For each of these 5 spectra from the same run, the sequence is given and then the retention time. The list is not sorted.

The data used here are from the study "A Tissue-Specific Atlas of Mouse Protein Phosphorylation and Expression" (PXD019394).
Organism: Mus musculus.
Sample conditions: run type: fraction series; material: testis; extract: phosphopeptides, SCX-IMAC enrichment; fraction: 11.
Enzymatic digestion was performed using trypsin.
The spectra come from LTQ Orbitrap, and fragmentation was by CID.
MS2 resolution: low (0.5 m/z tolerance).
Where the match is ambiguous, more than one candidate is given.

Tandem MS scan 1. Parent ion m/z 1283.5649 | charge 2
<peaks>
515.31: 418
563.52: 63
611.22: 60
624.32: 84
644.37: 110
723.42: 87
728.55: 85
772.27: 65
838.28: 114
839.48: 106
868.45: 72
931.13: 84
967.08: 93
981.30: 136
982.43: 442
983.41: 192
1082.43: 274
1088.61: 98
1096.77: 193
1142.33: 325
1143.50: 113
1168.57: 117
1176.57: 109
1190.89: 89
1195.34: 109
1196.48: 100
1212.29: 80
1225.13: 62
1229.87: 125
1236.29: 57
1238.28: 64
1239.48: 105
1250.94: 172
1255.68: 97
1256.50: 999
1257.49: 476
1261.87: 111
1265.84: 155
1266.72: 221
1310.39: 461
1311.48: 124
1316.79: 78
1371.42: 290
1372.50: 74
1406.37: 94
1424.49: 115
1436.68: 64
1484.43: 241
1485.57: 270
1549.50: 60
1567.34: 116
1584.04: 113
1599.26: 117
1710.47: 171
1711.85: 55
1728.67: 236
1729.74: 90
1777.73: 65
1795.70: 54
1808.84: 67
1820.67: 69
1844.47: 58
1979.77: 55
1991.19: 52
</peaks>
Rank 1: TLC(cam)GKYDEDIDNC(cam)PLQEGPGER
Conf.: confident, 99%
Alternatives: none close
Fragment assignments: 1256.50: y11, 1257.49: y11 iso1, 1310.39: b11, 982.43: y9, 515.31: y5, 1142.33: y10, 1371.42: y12, 1082.43: b9, 1485.57: y13 iso1, 1484.43: y13, 1728.67: y15, 1096.77: y19 2+, 983.41: y9 iso1, 1311.48: b11 iso1, 1424.49: b12, 838.28: b7, 1143.50: y10 iso1, 644.37: y6, 1176.57: y20 2+, 1195.34: b10, 1239.48: y11-NH3, 1196.48: b10 iso1, 1406.37: b12-H2O, 967.08: b8, 1729.74: y15 iso1, 723.42: b6, 1372.50: y12 iso1, 868.45: y8-NH3, 1777.73: b15-NH3, 772.27: y7, 1238.28: y11-H2O
Eluted at 39.0 min

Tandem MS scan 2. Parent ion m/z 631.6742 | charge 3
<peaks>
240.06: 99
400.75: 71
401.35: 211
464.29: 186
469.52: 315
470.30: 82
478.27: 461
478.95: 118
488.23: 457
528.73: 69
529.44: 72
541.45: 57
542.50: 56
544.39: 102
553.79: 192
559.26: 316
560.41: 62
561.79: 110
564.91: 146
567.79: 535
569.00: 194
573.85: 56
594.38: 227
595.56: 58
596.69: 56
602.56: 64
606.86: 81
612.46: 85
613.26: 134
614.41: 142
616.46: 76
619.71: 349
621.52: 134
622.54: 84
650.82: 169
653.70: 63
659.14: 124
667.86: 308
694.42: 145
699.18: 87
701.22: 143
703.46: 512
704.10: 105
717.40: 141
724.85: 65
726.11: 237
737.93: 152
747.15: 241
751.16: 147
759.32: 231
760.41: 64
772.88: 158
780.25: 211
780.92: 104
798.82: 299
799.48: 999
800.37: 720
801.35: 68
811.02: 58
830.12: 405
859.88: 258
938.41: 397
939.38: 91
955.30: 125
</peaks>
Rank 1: LLRLPESEPVEAASPER
Conf.: confident, 99%
Alternatives: none close
Fragment assignments: 567.79: b10 2+, 703.46: b13 2+, 478.27: y9 2+, 488.23: y4, 938.41: b8 or y9-NH3, 559.26: y5, 667.86: b12 2+, 859.88: b16 2+, 759.32: y7, 650.82: y12 2+, 737.93: b14-H2O 2+, 694.42: a6 or b13-H2O 2+, 613.26: y6-NH3, 699.18: y13 2+, 760.41: y7 iso1, 560.41: y5 iso1
Eluted at 41.4 min

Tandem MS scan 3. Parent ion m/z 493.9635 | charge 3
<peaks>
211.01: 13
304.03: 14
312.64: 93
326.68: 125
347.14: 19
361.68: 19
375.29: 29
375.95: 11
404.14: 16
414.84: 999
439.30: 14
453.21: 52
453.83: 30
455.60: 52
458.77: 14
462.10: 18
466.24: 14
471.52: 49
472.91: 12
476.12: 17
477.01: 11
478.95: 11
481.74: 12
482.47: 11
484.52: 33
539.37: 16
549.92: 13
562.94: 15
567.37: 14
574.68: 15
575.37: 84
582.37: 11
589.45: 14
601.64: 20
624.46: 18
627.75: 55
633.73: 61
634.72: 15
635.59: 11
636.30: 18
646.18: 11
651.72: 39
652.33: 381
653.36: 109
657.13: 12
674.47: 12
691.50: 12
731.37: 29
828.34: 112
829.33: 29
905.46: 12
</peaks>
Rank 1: VDKPVLPGVLDISK
Conf.: confident, 99%
Alternatives: none close
Fragment assignments: 414.84: y8 2+, 652.33: b6, 326.68: b6 2+, 828.34: y8, 653.36: b6 iso1, 575.37: y5, 633.73: y12 2+, 453.21: b9 2+, 471.52: y9 2+, 375.29: b7 2+, 829.33: y8 iso1, 731.37: y7
Eluted at 46.4 min

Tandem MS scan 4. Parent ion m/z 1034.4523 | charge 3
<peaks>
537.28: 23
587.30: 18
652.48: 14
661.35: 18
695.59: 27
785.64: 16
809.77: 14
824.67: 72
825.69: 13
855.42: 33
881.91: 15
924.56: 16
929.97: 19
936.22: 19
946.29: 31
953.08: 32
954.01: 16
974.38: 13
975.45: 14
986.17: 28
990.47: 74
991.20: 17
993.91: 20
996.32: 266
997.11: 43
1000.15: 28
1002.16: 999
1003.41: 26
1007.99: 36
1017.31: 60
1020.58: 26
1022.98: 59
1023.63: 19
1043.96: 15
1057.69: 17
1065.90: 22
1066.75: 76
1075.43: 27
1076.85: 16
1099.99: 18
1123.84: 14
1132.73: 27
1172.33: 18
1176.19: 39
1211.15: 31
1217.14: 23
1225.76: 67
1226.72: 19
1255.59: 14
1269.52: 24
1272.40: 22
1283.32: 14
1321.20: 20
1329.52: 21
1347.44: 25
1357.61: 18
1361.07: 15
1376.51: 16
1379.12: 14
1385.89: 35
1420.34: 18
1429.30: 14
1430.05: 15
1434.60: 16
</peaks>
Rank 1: NVRS(ph)DVSDQEEDEESERC(cam)PVSINLSK
Conf.: fairly confident, 95%
Alternatives: none close
Fragment assignments: 1002.16: prec-H3PO4 3+, 996.32: y25 3+, 824.67: y14 2+, 1225.76: y21 2+, 1176.19: y20 2+, 1385.89: b24-H3PO4 2+, 855.42: b8-H3PO4, 1132.73: y19 2+, 537.28: b4, 1272.40: b22-H3PO4 2+, 1329.52: b23-H3PO4 2+, 1321.20: b22 2+
Eluted at 39.8 min

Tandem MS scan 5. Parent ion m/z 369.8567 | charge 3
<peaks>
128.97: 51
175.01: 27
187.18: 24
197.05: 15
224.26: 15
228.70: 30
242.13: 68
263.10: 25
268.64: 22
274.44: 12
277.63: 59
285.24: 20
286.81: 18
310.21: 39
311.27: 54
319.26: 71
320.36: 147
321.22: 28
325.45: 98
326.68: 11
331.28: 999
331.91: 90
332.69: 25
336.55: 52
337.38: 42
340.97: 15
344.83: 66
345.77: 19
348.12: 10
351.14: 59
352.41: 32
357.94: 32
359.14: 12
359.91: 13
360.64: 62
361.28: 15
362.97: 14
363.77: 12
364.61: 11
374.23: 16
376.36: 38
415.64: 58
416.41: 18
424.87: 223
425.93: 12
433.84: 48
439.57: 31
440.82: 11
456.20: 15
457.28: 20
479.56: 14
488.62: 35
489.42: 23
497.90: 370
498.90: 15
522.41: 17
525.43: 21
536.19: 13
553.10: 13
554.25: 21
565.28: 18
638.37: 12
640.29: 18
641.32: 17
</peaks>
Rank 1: LKQPST(ph)PTR
Conf.: fairly confident, 95%
Alternatives: none close
Fragment assignments: 497.90: y8 2+, 424.87: y7-H2O 2+, 319.26: b6-H3PO4 2+, 242.13: b2, 433.84: y7 2+, 228.70: y4-H3PO4 2+, 175.01: y1
Eluted at 22.1 min